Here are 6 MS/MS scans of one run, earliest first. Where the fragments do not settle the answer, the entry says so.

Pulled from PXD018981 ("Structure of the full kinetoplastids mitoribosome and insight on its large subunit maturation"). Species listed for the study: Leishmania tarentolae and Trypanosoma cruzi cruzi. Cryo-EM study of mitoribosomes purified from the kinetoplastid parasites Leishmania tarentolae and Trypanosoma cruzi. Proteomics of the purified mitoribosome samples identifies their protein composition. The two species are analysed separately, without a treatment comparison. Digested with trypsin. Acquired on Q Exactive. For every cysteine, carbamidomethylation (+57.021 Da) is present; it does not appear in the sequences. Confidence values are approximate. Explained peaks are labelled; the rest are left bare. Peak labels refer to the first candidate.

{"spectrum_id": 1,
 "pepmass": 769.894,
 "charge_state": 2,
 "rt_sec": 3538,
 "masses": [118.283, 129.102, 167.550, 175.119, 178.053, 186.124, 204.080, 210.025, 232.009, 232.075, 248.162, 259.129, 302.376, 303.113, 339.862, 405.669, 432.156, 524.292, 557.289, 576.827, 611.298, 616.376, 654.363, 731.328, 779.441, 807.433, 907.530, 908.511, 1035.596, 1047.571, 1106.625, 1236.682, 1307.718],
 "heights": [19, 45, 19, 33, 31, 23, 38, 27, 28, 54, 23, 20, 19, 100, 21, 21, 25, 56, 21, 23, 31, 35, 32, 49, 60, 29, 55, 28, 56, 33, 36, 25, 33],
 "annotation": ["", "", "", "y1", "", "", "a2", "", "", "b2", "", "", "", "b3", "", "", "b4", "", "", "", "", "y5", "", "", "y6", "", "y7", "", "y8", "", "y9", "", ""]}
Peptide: CAAEAQKYTVLQR at M+1 (near certain)
Molecular formula: C65H108N20O21S | Share of listed intensity explained: 43% | Precursor neutral mass: 1537.773 Da (M+1 peak)

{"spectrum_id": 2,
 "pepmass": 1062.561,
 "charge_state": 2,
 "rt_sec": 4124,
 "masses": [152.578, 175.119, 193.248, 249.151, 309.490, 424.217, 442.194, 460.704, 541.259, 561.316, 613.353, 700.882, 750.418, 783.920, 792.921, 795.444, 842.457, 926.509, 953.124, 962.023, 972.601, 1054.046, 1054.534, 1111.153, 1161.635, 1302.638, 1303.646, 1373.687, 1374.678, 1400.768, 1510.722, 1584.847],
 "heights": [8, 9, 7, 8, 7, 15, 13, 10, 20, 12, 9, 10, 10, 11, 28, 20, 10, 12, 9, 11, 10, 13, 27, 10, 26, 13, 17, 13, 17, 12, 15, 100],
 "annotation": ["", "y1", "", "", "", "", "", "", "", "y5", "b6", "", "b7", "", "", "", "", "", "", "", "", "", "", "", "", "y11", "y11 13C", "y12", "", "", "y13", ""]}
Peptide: GKLDKAHALQEQQDAMIAR at M+1 (very likely)
Molecular formula: C89H151N29O29S | Share of listed intensity explained: 19% | Precursor neutral mass: 2123.107 Da (M+1 peak)

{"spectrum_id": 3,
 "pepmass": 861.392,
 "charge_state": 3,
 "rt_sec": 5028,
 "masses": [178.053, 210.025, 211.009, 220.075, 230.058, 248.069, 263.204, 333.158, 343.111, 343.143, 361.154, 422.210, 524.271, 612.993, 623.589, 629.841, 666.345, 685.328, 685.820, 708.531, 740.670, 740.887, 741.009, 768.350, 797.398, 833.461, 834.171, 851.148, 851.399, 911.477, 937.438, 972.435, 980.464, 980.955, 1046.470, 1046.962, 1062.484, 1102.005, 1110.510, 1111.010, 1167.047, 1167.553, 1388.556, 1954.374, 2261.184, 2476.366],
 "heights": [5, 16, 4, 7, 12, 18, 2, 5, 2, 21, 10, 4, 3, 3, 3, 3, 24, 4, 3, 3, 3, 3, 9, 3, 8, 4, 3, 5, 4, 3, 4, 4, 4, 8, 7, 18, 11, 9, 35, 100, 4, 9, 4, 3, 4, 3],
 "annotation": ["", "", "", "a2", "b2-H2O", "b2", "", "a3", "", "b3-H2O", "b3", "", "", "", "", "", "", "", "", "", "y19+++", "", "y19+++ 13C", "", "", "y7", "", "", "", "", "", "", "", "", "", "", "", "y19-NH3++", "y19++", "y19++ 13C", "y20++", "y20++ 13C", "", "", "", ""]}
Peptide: CSLPYSTTRYCGEGDANTPFRK at M+2 (toss-up); CSLPYSTTRYCGEGDAN[Deamidated]TPFRK at M+1 (long shot)
The extra dalton could be deamidation or an isotope peak.
Precursor neutral mass: 2581.154 Da (M+2 peak)

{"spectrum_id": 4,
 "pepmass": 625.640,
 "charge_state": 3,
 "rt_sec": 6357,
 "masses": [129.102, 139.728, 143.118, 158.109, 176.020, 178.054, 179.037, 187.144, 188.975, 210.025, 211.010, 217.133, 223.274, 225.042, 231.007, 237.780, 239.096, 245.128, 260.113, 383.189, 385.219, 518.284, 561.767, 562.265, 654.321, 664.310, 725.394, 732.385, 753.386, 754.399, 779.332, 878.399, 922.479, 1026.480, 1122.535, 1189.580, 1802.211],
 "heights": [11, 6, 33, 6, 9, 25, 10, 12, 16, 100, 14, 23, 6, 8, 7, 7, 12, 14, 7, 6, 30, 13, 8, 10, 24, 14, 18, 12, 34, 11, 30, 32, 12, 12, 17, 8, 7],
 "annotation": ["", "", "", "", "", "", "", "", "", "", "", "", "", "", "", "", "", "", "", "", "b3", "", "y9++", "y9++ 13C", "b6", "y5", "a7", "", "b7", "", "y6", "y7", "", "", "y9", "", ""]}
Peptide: RLDPN[Deamidated]GVPFVDMQTER (very likely)
Molecular formula: C80H127N23O27S | Share of listed intensity explained: 35% | Precursor neutral mass: 1873.898 Da

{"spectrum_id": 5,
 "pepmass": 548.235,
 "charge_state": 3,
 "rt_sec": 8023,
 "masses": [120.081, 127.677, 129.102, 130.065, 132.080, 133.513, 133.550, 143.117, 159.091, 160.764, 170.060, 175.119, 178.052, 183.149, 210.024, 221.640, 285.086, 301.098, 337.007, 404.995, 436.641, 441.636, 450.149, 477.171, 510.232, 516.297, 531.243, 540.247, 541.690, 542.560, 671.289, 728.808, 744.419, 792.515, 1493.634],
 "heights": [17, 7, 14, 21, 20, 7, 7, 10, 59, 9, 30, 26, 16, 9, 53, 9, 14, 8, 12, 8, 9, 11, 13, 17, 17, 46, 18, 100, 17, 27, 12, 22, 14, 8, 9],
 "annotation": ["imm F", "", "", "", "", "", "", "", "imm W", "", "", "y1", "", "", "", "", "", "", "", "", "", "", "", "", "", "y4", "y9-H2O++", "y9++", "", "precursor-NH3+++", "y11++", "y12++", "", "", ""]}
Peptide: WDFDPAEVEPIMR with a calcium ion in place of two protons (+37.947 Da); the site is not settled (very likely)
Precursor neutral mass: 1641.683 Da

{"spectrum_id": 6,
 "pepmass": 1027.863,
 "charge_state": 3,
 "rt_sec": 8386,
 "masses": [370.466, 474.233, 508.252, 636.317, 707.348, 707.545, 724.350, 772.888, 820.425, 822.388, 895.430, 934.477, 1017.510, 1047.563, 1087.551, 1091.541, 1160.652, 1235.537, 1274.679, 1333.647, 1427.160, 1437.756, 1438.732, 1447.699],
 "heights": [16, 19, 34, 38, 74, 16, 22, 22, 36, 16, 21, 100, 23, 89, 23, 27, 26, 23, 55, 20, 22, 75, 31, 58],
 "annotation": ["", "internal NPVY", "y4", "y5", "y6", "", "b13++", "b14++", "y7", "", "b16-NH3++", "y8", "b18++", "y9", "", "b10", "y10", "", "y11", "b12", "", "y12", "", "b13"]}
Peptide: IVDAEKASYNIENPVYNLLNLAQTTMR at M+1 (near certain)
Molecular formula: C135H218N36O44S | Share of listed intensity explained: 83% | Precursor neutral mass: 3080.567 Da (M+1 peak)